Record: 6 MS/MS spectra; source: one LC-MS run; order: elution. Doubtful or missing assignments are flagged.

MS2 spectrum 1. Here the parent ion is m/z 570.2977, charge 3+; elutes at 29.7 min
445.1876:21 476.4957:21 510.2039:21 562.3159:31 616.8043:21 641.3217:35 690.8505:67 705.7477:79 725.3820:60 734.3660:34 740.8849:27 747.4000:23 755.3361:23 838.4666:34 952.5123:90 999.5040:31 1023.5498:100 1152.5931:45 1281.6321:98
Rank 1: AGISVEEANIYK[+57.0215]ETK, toss-up; else AGISVEEANIYKETK[+57.0215], long shot; else AGISVEEANIYKE[+57.0215]TK, long shot
Fragment matches for the leading candidate: 562.32 = y4 | 641.32 = y10^2 | 690.85 = y11^2 | 725.38 = y5 | 734.37 = y12^2 | 838.47 = y6 | 952.51 = y7 | 1023.55 = y8 | 1152.59 = y9 | 1281.63 = y10

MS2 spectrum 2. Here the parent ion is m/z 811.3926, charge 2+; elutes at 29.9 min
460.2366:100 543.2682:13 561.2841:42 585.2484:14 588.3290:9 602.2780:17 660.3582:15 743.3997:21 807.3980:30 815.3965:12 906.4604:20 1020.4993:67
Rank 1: DATSNLNVM[+15.9949]VTPTDK, very likely
Calculated mass: 1620.7665 Da
Backbone bonds with an ion: 6 of 14
Protein: Oxygen-evolving enhancer protein 2-1, chloroplastic (PSBP1, Q42029)
Species: Arabidopsis thaliana
Fragment matches: 460.24 = y4 | 543.27 = y5-H2O | 561.28 = y5 | 585.25 = b6-NH3 | 602.28 = b6 | 660.36 = y6 | 807.40 = y7 | 815.40 = b8 | 906.46 = y8 | 1020.50 = y9

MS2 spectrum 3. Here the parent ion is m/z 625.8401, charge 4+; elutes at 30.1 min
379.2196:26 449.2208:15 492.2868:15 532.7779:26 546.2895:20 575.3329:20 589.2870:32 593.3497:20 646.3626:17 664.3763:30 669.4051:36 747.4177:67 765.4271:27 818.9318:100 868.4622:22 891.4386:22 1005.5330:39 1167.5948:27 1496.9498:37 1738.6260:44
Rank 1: HQLITATVNGGKLYIC[+57.0215]K[+14.0157]AQAGDK, long shot; else HQLITATVNGGKLYIC[+57.0215]KAQAGD[+14.0157]K, long shot
Fragment matches for the leading candidate: 492.29 = b4 | 546.29 = y15^3 | 575.33 = b5-H2O | 589.29 = y6 | 593.35 = b5 | 646.36 = b6-H2O | 664.38 = b6 | 747.42 = b7-H2O | 765.43 = b7 | 818.93 = y15^2 | 868.46 = y16^2 | 891.44 = y8 | 1167.59 = y10

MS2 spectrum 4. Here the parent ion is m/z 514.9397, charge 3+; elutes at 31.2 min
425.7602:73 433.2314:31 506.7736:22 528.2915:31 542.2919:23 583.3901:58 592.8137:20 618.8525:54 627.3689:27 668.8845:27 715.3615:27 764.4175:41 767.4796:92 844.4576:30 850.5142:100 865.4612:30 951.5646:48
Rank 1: ISSATAFTHVLH[+15.9949]SR, likely
Fragment matches: 433.23 = y7^2 | 506.77 = y8^2 | 528.29 = y4 | 542.29 = y9^2 | 592.81 = y10^2 | 627.37 = y5 | 715.36 = y13^2 | 764.42 = y6 | 865.46 = y7

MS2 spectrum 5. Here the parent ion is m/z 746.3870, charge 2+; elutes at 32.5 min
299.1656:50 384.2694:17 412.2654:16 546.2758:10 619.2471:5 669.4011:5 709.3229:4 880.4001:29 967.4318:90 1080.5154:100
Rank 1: IANILSGNYC[+71.0371]QPK, likely
Fragment matches: 299.17 = b3 | 546.28 = y4 | 669.40 = b7 | 709.32 = y5 | 880.40 = y7 | 967.43 = y8 | 1080.52 = y9

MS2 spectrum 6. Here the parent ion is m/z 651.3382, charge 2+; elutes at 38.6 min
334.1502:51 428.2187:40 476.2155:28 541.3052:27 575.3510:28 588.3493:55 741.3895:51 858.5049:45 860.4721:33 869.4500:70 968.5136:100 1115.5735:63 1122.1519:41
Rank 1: WFVQAELVN[-17.0265]GR, likely
Fragment matches: 334.15 = b2 | 428.22 = y4 | 541.31 = y5 | 741.39 = y7 | 869.45 = y8 | 968.51 = y9 | 1115.57 = y10

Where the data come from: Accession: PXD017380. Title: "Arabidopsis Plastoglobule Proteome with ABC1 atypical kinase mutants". Sample source (organism): Arabidopsis thaliana. Conditions of this sample: strain: Col-0; time: 2.5 weeks growth; medium: soil, 16 hour photoperiod. The protease used was trypsin. Instrument: Q Exactive.